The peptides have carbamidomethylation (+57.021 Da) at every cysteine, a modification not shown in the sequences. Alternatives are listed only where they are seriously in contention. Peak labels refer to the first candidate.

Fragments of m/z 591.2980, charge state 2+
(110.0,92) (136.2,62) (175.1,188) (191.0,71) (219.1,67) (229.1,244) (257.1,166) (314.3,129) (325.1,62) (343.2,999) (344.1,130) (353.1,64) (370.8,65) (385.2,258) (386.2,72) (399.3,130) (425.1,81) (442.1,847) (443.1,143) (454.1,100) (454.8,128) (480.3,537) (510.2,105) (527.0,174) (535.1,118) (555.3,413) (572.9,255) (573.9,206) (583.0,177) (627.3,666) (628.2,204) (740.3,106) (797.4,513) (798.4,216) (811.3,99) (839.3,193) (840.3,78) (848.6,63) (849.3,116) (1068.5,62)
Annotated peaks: y6 at 797.4, b3 at 385.2, a2 at 229.1, y6 iso1 at 798.4, y1 at 175.1, b2 at 257.1, y6(2+) at 399.3, y4-NH3 at 510.2, Imm-H at 110.0, b3 iso1 at 386.2
Potential peptides:
#1 QQQNRSQHR	0.90
Mods: none
Formula: C45H76N22O16
Theoretical neutral mass: 1180.5810 Da
Precursor mass error: +0.4 ppm
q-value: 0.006
Protein: Protein PAT1 homolog 1 (PATL1, Q86TB9)
Residues: 369-377
Protein's organism: Homo sapiens
Residues whose order the peaks leave open: N4-H8

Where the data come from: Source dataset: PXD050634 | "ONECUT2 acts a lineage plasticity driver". Biological source: Homo sapiens. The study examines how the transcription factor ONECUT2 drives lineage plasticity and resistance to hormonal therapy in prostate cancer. Myc-Trap pull-down of ONECUT2-myc, gel-enhanced in-gel tryptic digestion, 50-cm EASY-Spray C18 column, 1-h gradient, Orbitrap Fusion Lumos DDA, HCD with ion trap MS/MS. The sample: treatment: Myc-Trap pull-down (bait ONECUT2-myc); extract: Myc-Trap immunoprecipitate, in-gel tryptic digest. Digestion: trypsin. What were the spectra measured on? Orbitrap Fusion Lumos. Low-resolution MS/MS; allow 0.5 m/z on fragment masses.